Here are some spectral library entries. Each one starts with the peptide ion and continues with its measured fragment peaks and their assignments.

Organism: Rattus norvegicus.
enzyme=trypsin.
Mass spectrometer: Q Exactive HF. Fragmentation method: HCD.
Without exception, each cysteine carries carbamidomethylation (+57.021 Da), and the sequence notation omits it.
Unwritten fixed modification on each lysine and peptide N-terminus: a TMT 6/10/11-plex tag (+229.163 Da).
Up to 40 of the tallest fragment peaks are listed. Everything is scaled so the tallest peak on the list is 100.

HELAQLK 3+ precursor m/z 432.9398
376.276 ... 100.0 "y1+"
496.272 ... 67.4 "b2+"
489.361 ... 55.4 "y2+"
230.171 ... 41.3 "intact tag"
110.072 ... 36.9 "imm(H)"
367.230 ... 32.1 "b1+"
609.358 ... 27.3 "b3+"
600.395 ... 26.7 "y3-NH3+"
305.182 ... 23.1 "b3++"
680.395 ... 22.9 "b4+"
248.639 ... 22.2 "b2++"
159.092 ... 19.4
101.071 ... 19.2 "imm(Q)"
617.422 ... 18.8 "y3+"
291.184 ... 18.5
102.055 ... 16.7 "imm(E)"
257.171 ... 13.3
513.335 ... 11.6
508.259 ... 10.8
197.129 ... 9.4
688.461 ... 9.2 "y4+"
595.296 ... 9.1
438.267 ... 8.9
671.430 ... 7.9 "y4-NH3+"
808.447 ... 7.8 "b5+"
282.179 ... 7.0
340.702 ... 6.1 "b4++"
200.103 ... 5.9 "int(AQ)"
622.385 ... 5.6
754.377 ... 5.6
569.310 ... 5.6
136.076 ... 5.5
304.302 ... 5.4
468.279 ... 5.3 "a2+"
782.380 ... 4.8
175.119 ... 4.8
376.221 ... 4.7
333.212 ... 4.6
401.284 ... 4.4
234.642 ... 4.3
Match probability: 0.99

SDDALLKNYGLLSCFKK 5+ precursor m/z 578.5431
564.336 ... 100.0 "y5++"
620.878 ... 60.0 "y6++"
618.294 ... 53.1 "b4+"
768.429 ... 48.5 "b10++"
705.932 ... 48.5 "y8++"
731.377 ... 44.0 "b5+"
658.387 ... 33.3 "b8++"
601.364 ... 30.9 "b7++"
824.970 ... 27.1 "b11++"
547.257 ... 27.0 "b3+"
230.170 ... 25.8 "intact tag"
682.306 ... 23.3
520.821 ... 21.4 "y4++"
136.076 ... 21.2 "imm(Y)"
793.430 ... 21.0
535.245 ... 19.9
775.422 ... 18.1
440.806 ... 18.1 "y3++"
376.276 ... 14.2 "y1+"
677.424 ... 13.5 "y7++"
906.513 ... 11.7
549.326 ... 11.3
120.081 ... 11.2 "imm(F)"
682.748 ... 10.4 "y11+++ iso1"
759.915 ... 10.3 "b10-NH3++"
829.350 ... 10.0
367.270 ... 8.5 "y2++"
563.838 ... 8.2
810.978 ... 8.1
493.614 ... 7.9
720.109 ... 7.8 "y12+++"
739.917 ... 7.6 "b9++"
811.468 ... 7.4
472.302 ... 7.3
765.350 ... 7.3
471.354 ... 7.2
816.461 ... 7.2 "b11-NH3++"
682.416 ... 6.9 "y11+++"
904.457 ... 6.4
386.260 ... 6.4
Match probability: 0.99

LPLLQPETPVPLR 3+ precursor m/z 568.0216
543.371 ... 100.0
553.391 ... 55.8 "b3+"
787.493 ... 54.7
802.388 ... 43.2
908.521 ... 40.6 "y8+"
385.256 ... 39.3 "y3+"
673.345 ... 34.2
343.255 ... 31.0 "b1+"
666.476 ... 30.1 "b4+"
444.303 ... 30.0
915.473 ... 26.6
581.378 ... 26.0 "y5+"
545.288 ... 25.5
175.119 ... 25.2 "y1+"
101.071 ... 19.3 "imm(Q)"
682.427 ... 16.6 "y6+"
794.538 ... 16.3 "b5+"
368.229 ... 15.8 "y3-NH3+"
227.103 ... 13.5
217.133 ... 11.2
230.170 ... 10.3 "intact tag"
515.379 ... 9.4
759.501 ... 9.3
525.354 ... 9.3
1062.539 ... 8.8
245.129 ... 8.5
199.108 ... 8.3
656.323 ... 7.8
900.579 ... 7.6
328.145 ... 6.7
315.260 ... 6.5 "a1+"
120.081 ... 6.2
499.345 ... 5.9
320.713 ... 5.9
183.149 ... 5.9
784.378 ... 5.7
243.134 ... 5.6
811.466 ... 5.5 "y7+"
211.144 ... 5.3
102.056 ... 5.2 "imm(E)"
Match probability: 0.99

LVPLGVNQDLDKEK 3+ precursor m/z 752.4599
907.527 ... 100.0 "y12++"
442.324 ... 93.8 "b2+"
230.171 ... 84.8 "intact tag"
376.276 ... 80.7 "y1+"
343.255 ... 66.7 "b1+"
431.793 ... 55.9 "y3++"
721.338 ... 54.0
545.849 ... 44.1 "y5++"
739.434 ... 41.8
1049.628 ... 41.7
110.072 ... 40.7
248.181 ... 34.9
456.235 ... 23.7
505.320 ... 23.4 "y2+"
120.081 ... 23.2
159.092 ... 21.8
136.076 ... 21.4
802.461 ... 19.2 "y10++"
957.060 ... 18.7 "y13++"
1049.134 ... 18.6
1165.687 ... 16.6 "b9+"
370.220 ... 16.1
414.330 ... 15.8 "a2+"
491.304 ... 14.9
877.485 ... 14.9
315.260 ... 14.8 "a1+"
724.412 ... 14.7 "y8++"
929.490 ... 14.4
747.448 ... 13.8
644.357 ... 13.8
749.411 ... 13.2
610.323 ... 12.7
175.119 ... 12.6
746.460 ... 12.5 "parent-H2O+++"
520.331 ... 12.4
321.694 ... 12.3
763.113 ... 11.7
1393.780 ... 11.0 "b11+"
102.056 ... 10.7 "imm(E)"
931.483 ... 10.5
Match probability: 0.99